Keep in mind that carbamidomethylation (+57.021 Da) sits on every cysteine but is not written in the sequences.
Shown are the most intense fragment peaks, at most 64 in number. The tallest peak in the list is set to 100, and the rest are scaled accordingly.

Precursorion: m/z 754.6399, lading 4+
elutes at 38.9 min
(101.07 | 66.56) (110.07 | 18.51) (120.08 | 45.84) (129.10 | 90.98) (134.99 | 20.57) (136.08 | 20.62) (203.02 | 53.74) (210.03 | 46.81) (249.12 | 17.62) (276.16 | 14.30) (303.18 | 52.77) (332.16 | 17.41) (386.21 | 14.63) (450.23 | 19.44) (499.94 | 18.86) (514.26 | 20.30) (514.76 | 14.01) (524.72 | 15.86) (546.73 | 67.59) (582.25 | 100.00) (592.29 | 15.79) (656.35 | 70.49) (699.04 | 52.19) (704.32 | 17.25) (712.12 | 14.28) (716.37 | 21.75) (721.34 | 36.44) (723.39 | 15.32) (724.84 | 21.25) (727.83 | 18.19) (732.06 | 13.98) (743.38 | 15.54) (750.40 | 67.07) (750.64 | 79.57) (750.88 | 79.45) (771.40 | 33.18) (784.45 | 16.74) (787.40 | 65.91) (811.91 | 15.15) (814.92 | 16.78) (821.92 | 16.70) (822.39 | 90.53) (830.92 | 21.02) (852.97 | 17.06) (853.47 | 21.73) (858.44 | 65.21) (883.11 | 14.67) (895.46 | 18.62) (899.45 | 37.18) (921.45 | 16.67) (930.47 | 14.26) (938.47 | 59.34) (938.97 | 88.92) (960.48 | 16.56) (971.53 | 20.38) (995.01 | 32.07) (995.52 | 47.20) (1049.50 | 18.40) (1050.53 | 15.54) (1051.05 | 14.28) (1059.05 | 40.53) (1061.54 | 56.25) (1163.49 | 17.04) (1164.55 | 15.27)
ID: LGAKDNTAQQISKVLHFDQVTENTTEK 0.99
PTMs: none
Chemical formula: C129H211N37O46
Monoisotopic mass: 3014.5309 Da
Intensity explained: 54%
Bonds covered: 15 of 26
Protein match: Serpin B4 (SERPINB4, P48594)
Residues the ladder does not order: L1-G2, A3-A8, S12-K13, V14-L15, N23-T25, E26-K27
Identified fragments:
276.16 → y2
592.29 → y5
721.34 → y6
822.39 → y7
921.45 → y8
1049.50 → y9
1164.55 → y10
724.84 → y12^2+
830.92 → y14^2+
938.47 → y16^2+
995.01 → y17^2+
1059.05 → y18^2+
712.12 → y25^4+
771.40 → b8
386.21 → b8^2+
899.45 → b9
450.23 → b9^2+
514.26 → b10^2+
784.45 → b15^2+
852.97 → b16^2+
656.35 → b18^3+
699.04 → b19^3+
732.06 → b20^3+
129.10 → y1-H2O
704.32 → y6-NH3
821.92 → y14-H2O^2+
1050.53 → y18-NH3^2+
750.40 → prec-NH3^4+
101.07 → imm Q
110.07 → imm H
120.08 → imm F
853.47 → b16^2+ M+1
938.97 → y16^2+ M+1
995.52 → y17^2+ M+1

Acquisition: The sample derives from Homo sapiens. Recorded for this sample: strain: HUVEC; material: endothelial cell lysate immunoprecipitate; genotype: wild-type p130Cas overexpression; treatment: untreated; time: 0 min; extract: p130Cas IP; method: nanoLC-MS/MS Q Exactive, label-free DDA. The fragmentation method was HCD.